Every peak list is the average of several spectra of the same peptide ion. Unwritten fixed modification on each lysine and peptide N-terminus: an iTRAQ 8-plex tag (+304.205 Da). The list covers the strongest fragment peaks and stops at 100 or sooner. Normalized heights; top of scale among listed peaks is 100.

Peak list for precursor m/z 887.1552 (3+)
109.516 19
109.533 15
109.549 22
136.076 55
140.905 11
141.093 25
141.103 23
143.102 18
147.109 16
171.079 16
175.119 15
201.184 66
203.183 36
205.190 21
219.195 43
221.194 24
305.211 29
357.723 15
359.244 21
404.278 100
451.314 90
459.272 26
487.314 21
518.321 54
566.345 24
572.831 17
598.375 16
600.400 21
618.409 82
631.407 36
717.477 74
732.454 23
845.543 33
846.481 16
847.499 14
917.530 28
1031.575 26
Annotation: 451.31 y1+ | 598.38 y2+ | 404.28 b1+ | 518.32 b2+ | 631.41 b3+ | 732.45 b4+ | 846.48 b5+ | 917.53 b6+ | 1031.58 b7+ | 305.21 cleaved tag | 847.50 b5+ M+1
Best candidate: VNLTNANLEGATVTGNTSFK
Certainty: probable, 90%
Runners-up: none
Modified residues: only the fixed ones
Formula: C101[13C]14H191N31[15N]2O38
Calculated mass: 2658.4438 Da
Matched intensity: 36%
Protein match: Thylakoid lumenal 15 kDa protein 1, chloroplastic (At2g44920, O22160)
Position in protein: 161-180
Order not fixed by the main ion series: L8-S18

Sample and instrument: Biological source: Arabidopsis thaliana. The data were collected using HCD fragmentation.